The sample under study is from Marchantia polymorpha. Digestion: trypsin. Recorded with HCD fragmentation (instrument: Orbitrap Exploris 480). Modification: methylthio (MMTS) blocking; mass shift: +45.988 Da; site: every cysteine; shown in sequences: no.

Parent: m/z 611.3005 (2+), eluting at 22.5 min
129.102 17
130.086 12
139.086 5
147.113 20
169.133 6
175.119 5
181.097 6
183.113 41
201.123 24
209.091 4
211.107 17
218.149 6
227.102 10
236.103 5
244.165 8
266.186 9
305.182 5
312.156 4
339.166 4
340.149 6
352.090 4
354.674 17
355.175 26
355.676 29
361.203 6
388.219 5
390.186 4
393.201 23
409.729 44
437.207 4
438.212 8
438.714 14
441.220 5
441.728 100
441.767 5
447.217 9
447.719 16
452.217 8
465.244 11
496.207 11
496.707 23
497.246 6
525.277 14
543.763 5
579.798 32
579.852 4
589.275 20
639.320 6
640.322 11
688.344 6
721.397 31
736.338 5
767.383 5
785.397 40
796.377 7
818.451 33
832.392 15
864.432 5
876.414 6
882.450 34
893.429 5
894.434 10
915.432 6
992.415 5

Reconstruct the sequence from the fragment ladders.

The uncharged mass of the precursor at m/z 611.3005 (2+) is 1220.586 Da.

Reading the y ions from the C-terminus, with water plus a proton (19.018) as the start:
y1 147.113: +128.095 = K
y2 218.149: +71.036 = A
y3 305.182: +87.033 = S
y4 452.217: +147.035 = M(+15.99)
y5 589.275: +137.058 = H
y6 688.344: +99.069 = V
y7 785.397: +97.053 = P
y8 882.450: +97.053 = P
Last y ion to MH+: 339.14 = a stretch of undetermined residues

b series, N-terminal residue first, counted from a proton (1.007):
b 211.107: +210.100 = a stretch of undetermined residues
b 340.149: +129.042 = E
b 437.207: +97.058 = P

That gives [210.100 Da]EPPVHM(ox)SAK; these steps do not settle the rest.

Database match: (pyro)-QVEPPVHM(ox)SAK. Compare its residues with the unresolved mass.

(pyro)-QV weighs 210.100, for the gap of 210.100.
The peptide's calculated mass is 1220.586 Da.

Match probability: 99%
Identified fragments:
y8++ 441.728
y8-CH4SO++ 409.729
a2 183.113
y7 785.397
y8 882.450
y8-CH4SO 818.451
y7-CH4SO 721.397
y2-NH3 201.123
y7++ 393.201
y5 589.275
y1 147.113
y1-H2O 129.102
b2 211.107
y5-CH4SO 525.277
y1-NH3 130.086
internal-EP 227.102
y4 452.217
y6 688.344
y9-H2O++ 497.246
y7-CH4SO++ 361.203
y2 218.149
b3 340.149
y4-CH4SO 388.219
y3 305.182
y7-H2O 767.383
y8-H2O 864.432
a3 312.156
internal-EP-H2O 209.091
b4 437.207